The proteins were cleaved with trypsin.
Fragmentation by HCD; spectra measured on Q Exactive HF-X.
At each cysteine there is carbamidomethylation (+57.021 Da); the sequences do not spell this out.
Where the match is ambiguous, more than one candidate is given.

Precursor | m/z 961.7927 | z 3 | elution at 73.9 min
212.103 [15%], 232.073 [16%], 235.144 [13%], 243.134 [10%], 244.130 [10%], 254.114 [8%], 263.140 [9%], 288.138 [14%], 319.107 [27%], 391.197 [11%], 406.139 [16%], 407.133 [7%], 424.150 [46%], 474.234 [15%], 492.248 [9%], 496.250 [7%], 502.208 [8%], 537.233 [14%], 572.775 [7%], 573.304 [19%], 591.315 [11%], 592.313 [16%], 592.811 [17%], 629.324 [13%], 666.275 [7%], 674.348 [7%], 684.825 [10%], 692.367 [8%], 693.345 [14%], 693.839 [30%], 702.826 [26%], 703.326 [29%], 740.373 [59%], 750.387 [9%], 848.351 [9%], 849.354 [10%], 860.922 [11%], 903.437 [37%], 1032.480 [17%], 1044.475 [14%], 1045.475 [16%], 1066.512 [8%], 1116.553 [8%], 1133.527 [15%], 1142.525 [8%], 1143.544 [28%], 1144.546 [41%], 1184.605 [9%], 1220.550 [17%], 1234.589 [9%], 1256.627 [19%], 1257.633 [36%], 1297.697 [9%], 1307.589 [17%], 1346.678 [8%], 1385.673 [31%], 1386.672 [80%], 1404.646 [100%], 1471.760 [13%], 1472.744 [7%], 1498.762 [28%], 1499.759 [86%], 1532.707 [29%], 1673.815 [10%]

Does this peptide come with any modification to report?
No.

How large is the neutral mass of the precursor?
It is 2882.356 Da, since (m/z − 1.00728) × 3 gives that value.

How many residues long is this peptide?
A total of 27 residues.

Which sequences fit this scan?
YVQTVTTTDGVSVGAPSSTEYPFSYAR (0.99)

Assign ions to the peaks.
235.144 [a2]; 244.130 [internal-GVS]; 263.140 [b2]; 391.197 [b3]; 474.234 [b4-H2O]; 492.248 [b4]; 496.250 [y4]; 537.233 [internal-EYPF]; 573.304 [b5-H2O]; 591.315 [b5]; 674.348 [b6-H2O]; 692.367 [b6]; 702.826 [y12++]; 703.326 [y12++ isotope]; 740.373 [y6]; 903.437 [y7]; 1032.480 [y8]; 1066.512 [b10]; 1133.527 [y9]; 1220.550 [y10]; 1234.589 [b12-H2O]; 1307.589 [y11]; 1404.646 [y12]; 1532.707 [y14]

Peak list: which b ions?
b2, b3, b4, b5, b6 and b10.

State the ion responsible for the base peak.
At m/z 1404.646: y12, corresponding to the last 12 residues (PSSTEYPFSYAR), charge 1+.